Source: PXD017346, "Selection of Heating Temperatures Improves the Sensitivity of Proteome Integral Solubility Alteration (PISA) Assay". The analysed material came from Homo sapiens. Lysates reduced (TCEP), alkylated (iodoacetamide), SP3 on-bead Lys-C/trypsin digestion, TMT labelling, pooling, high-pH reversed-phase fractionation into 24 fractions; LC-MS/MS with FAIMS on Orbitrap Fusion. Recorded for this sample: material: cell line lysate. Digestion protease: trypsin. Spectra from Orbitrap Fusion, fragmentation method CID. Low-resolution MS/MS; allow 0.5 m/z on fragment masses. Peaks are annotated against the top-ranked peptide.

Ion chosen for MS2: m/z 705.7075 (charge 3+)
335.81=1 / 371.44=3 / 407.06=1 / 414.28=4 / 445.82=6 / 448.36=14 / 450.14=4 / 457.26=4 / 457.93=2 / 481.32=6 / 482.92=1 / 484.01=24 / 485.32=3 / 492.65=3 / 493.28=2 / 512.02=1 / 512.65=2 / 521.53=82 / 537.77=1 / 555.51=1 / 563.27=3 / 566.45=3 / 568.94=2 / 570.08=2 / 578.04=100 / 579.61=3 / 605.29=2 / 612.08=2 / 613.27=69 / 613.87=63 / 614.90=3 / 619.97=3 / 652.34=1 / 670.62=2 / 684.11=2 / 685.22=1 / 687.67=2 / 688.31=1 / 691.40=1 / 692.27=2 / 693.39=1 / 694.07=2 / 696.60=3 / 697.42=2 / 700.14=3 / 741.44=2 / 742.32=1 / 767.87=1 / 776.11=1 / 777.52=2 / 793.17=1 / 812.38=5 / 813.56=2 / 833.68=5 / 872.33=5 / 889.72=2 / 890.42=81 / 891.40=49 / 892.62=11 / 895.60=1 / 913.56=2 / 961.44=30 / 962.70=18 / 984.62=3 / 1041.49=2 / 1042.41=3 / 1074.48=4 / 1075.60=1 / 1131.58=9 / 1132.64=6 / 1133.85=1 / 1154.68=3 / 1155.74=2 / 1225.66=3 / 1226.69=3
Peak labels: y7++ = 445.82; b7-H2O++ = 448.36; y3 = 450.14; y8++ = 481.32; b8-H2O++ = 484.01; b9++ = 521.53; y4 = 563.27; y10++ = 566.45; b10++ = 578.04; b11++ = 613.27; y5 = 692.27; y5 iso1 = 693.39; b5 = 741.44; b5 iso1 = 742.32; b6 = 812.38; b6 iso1 = 813.56; b15++ = 833.68; y7-H2O = 872.33; y7 = 890.42; y7 iso1 = 891.40; b7 = 913.56; y8 = 961.44; b8 = 984.62; b9 = 1041.49; y9 = 1074.48; y9 iso1 = 1075.60; y10 = 1131.58; y10 iso1 = 1132.64; b10 = 1154.68; b10 iso1 = 1155.74; b11 = 1225.66
Possible identities: {"(tmt)-IQQAAATAGLAPTELC(cam)DR": "firm"}
Share of listed intensity explained: 75%
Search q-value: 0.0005
Protein match: Methionine--tRNA ligase, mitochondrial (MARS2, Q96GW9)
Position in protein: 99-116
Residues whose order the peaks leave open: I1-A5, P12-T13, C16-R18